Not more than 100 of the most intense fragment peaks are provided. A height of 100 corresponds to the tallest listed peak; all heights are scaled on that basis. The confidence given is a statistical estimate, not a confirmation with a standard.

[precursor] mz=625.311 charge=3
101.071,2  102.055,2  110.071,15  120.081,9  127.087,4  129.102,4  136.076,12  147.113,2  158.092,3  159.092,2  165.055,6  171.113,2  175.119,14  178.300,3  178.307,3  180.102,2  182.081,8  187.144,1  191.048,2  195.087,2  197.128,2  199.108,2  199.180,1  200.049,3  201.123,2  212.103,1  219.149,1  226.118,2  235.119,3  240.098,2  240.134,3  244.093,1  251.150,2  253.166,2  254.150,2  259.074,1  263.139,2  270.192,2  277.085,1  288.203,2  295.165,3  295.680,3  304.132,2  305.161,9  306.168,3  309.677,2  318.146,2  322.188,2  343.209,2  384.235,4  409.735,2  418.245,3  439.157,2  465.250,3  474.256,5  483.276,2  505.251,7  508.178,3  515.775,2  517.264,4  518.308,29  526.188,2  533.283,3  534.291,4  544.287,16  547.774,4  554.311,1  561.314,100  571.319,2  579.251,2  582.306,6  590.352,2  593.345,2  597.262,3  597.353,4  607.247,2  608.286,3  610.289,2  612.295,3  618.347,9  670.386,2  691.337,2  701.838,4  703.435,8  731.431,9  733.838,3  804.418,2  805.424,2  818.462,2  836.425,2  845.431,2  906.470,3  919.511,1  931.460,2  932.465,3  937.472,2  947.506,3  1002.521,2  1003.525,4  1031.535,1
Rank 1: LRNPHISEM(+15.99)EQDILY
Match probability: 90%
Backbone bonds with an ion: 11 of 14
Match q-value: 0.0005
Protein: Nucleoside phosphorylase domain-containing protein (O3P69_014619, A0AAW0U0D3)
Position in protein: 43-57
Observed mass: 1872.911 Da
Peptide ends: one end was not made by the enzyme
Labelled peaks: 110.071: imm. H, 136.076: imm. Y, 731.431: b6, 618.347: b5, 703.435: a6, 182.081: y1, 474.256: b8 2+, 127.087: b2-NH3 2+, 547.774: b9 2+, 384.235: b3, 947.506: b8, 733.838: b12 2+, 295.165: y2, 612.295: b10 2+, 465.250: b8-H2O 2+, 590.352: a5, 253.166: b2-NH3, 309.677: b5 2+, 409.735: b7 2+, 102.055: imm. E, 101.071: imm. Q, 270.192: b2, 818.462: b7, 919.511: a8

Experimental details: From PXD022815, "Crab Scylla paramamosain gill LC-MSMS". Source species: Scylla paramamosain. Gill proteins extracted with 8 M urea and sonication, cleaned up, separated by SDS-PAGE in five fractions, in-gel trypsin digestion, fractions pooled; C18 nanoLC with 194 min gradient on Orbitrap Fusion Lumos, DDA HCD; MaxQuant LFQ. The proteins had been digested by trypsin. Tandem mass spectra were obtained on Orbitrap Fusion Lumos by means of HCD fragmentation.